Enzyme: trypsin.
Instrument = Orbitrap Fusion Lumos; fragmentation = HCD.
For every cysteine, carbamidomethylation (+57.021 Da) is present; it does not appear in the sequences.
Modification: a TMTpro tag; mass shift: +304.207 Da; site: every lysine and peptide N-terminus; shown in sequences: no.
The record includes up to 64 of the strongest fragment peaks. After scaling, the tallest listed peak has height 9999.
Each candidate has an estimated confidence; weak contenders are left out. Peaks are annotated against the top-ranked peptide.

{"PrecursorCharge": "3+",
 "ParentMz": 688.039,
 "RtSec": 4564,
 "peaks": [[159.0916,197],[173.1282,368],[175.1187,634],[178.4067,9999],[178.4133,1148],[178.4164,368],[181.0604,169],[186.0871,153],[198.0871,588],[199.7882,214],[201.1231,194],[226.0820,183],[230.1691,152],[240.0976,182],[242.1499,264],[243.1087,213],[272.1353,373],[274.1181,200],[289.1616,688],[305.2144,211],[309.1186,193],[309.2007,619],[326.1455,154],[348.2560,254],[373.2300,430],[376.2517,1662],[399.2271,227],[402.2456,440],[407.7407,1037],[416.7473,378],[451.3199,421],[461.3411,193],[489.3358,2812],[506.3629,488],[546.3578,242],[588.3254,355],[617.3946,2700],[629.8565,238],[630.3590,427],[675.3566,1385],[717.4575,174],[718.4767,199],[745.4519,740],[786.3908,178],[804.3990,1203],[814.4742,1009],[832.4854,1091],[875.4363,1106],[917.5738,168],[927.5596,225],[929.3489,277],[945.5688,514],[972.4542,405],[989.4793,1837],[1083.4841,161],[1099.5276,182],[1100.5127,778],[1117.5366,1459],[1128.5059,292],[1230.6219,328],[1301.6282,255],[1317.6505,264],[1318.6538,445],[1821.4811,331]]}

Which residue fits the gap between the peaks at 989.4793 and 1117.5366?
gap=128.0573; residue=glutamine (Q); residue mass=128.0586

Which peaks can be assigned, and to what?
175.1187 y1 +R
289.1616 y2 +N
402.2456 y3 +I
588.3254 y4 +W
675.3566 y5 +S
804.3990 y6 +E
875.4363 y7 +A
989.4793 y8 +N
1117.5366 y9 +Q
1230.6219 y10 +L
1317.6505 y11 +S
376.2517 b1 +A
489.3358 b2 +L
617.3946 b3 +Q
745.4519 b4 +Q
832.4854 b5 +S
945.5688 b6 +L
272.1353 y2-17
786.3908 y6-18
972.4542 y8-17
1099.5276 y9-18
1100.5127 y9-17
814.4742 b5-18
927.5596 b6-18
348.2560 a1
461.3411 a2
717.4575 a4
917.5738 a6
173.1282 internal SL-28
186.0871 internal NA
201.1231 internal SL
242.1499 internal LQ
243.1087 internal QN
274.1181 internal SW
159.0916 Imm-W
305.2144 tag ion

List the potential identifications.
ALQQSLQNAESWINR
Certainty: 99%